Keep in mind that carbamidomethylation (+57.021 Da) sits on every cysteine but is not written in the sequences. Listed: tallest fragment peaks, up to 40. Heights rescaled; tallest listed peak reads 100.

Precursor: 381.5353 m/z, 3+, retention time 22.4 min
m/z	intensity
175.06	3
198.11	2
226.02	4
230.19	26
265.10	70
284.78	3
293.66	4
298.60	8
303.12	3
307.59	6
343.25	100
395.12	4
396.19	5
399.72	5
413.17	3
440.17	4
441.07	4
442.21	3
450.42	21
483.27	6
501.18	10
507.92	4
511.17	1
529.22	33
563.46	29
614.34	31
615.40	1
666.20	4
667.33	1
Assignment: RQDTLPEAGR
Estimated confidence: confident, 98%
Mods: none; Elemental formula: C46H79N17O17; Calculated mass: 1141.5840 Da; Bond coverage: 4 of 9; Protein match: E3 ubiquitin-protein ligase RNF26 (RNF26, Q9BY78); Position in protein: 324-333; Organism: Homo sapiens; Stretches of unproven order: R1-T4, P6-E7, A8-G9
Peak annotations: 265.10 y5^2, 529.22 y5, 614.34 b5, 501.18 b4, 298.60 b5-H2O^2, 307.59 b5^2, 483.27 b4-H2O, 303.12 y3, 175.06 y1, 615.40 b5 13C

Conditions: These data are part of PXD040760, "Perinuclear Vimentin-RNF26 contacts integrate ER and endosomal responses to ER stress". The sample was prepared from Homo sapiens. Conditions of this sample: material: gel band from GST pull-down; extract: in-gel tryptic digest of silver-stained SDS-PAGE band. Digestion of the proteins employed trypsin. Which instrument and fragmentation? LTQ FT Ultra and CID. Fragment tolerance: 0.5 m/z.